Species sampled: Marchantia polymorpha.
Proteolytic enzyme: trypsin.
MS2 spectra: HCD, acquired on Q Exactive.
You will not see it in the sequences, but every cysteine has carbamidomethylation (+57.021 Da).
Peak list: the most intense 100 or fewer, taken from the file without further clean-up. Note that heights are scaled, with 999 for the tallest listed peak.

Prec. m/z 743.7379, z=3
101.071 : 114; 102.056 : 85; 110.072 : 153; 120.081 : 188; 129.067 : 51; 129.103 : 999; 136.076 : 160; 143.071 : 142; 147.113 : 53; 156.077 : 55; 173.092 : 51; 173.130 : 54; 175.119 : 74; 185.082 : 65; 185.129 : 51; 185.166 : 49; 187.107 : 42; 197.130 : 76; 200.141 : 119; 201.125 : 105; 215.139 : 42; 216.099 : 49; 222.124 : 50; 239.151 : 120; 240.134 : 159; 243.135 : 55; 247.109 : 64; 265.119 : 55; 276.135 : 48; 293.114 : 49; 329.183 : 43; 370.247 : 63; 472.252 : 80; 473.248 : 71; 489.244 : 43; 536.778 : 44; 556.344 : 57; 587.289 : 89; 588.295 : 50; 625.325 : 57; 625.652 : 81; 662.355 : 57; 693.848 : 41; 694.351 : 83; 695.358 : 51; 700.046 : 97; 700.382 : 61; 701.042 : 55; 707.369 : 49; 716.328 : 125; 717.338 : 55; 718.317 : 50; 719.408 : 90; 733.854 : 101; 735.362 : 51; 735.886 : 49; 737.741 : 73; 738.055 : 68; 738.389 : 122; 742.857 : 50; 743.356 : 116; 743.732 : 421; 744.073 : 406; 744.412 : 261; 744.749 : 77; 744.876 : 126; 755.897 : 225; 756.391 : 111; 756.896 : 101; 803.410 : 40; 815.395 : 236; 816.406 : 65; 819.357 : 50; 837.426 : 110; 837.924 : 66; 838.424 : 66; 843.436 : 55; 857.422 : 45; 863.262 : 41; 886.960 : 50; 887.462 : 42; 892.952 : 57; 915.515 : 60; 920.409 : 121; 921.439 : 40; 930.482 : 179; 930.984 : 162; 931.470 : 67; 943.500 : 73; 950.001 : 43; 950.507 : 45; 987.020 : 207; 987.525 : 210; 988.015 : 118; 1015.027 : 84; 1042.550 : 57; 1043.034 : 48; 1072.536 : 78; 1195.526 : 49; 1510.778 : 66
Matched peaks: 101.071 Imm-Q, 102.056 Imm-E, 136.076 Imm-Y, 175.119 y1, 239.151 b2-H2O, 240.134 b2-NH3, 329.183 int. QIS, 370.247 b3, 472.252 y8++, 473.248 y4, 536.778 y9++, 556.344 b5, 587.289 y5, 588.295 y5 iso1, 707.369 y12++, 716.328 y6, 719.408 b6, 737.741 prec-H2O+++, 738.055 prec-NH3+++, 738.389 prec-NH3+++ iso1, 743.732 prec+++, 755.897 y13++, 815.395 y7, 837.426 y14++, 837.924 y14++ iso1, 838.424 y14++ iso2, 886.960 y15++, 887.462 y15++ iso1, 915.515 b8, 930.482 y16++, 930.984 y16++ iso1, 943.500 y8, 987.020 y17++, 987.525 y17++ iso1, 1042.550 y18-NH3++, 1072.536 y9, 1510.778 y13
Proposed peptide: KQISVYPVLEEKVENPNSR
Certainty: high
Other candidates: -
Modifications: none
Chemical formula: C98H161N27O32
Explained intensity: 41%
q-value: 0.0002
Measured neutral mass: 2228.192 Da
Order taken from the database: K1-Q2, L9-E10, P16-S18